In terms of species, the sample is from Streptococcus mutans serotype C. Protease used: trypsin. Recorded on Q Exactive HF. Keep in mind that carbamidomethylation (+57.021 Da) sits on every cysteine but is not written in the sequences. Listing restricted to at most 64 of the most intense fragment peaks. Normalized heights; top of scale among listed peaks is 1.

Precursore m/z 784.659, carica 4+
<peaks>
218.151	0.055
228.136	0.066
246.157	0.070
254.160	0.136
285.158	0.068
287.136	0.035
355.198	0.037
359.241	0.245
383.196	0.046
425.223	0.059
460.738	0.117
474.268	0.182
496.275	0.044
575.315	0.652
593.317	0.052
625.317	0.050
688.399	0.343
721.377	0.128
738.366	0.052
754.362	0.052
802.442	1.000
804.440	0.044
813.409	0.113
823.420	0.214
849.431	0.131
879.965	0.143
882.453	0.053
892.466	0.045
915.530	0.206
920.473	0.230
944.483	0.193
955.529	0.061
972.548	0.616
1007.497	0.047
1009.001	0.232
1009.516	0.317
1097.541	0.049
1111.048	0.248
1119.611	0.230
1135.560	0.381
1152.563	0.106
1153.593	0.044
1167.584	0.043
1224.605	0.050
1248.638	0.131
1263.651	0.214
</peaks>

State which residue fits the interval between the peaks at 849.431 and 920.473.
The gap comes to 71.042. The residue that fits is alanine (A), residue mass 71.037.

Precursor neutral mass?
Multiplying (m/z − 1.00728) by 4 gives a neutral mass of 3134.607 Da.

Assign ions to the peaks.
| m/z | ion |
|---|---|
| 246.157 | y2+ |
| 359.241 | y3+ |
| 474.268 | y4+ |
| 575.315 | y5+ |
| 688.399 | y6+ |
| 802.442 | y7+ |
| 915.530 | y8+ |
| 972.548 | y9+ |
| 1119.611 | y10+ |
| 1248.638 | y11+ |
| 254.160 | b2+ |
| 593.317 | b6+ |
| 721.377 | b7+ |
| 849.431 | b8+ |
| 425.223 | b8++ |
| 920.473 | b9+ |
| 460.738 | b9++ |
| 1007.497 | b10+ |
| 1135.560 | b11+ |
| 1263.651 | b12+ |
| 738.366 | b14++ |
| 823.420 | b16++ |
| 879.965 | b17++ |
| 944.483 | b18++ |
| 1009.001 | b19++ |
| 1111.048 | b21++ |
| 1167.584 | b22++ |
| 1224.605 | b23++ |
| 955.529 | y9-NH3+ |
| 228.136 | internal IN |
| 287.136 | internal QAS |
| 496.275 | internal PN(+0.98)GLL |
| 625.317 | internal PN(+0.98)GLLE |

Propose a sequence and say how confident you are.
1. RPGGPQQQASQKPN(+0.98)GLLEEFGINLTDIAR (confidence 0.95)

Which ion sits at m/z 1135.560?
mz=1135.560; ion=b11+; description=the first 11 residues (RPGGPQQQASQ), charge 1+

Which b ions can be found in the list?
b2, b6, b7, b8, b9, b10, b11, b12, b14, b16, b17, b18, b19, b21, b22 and b23.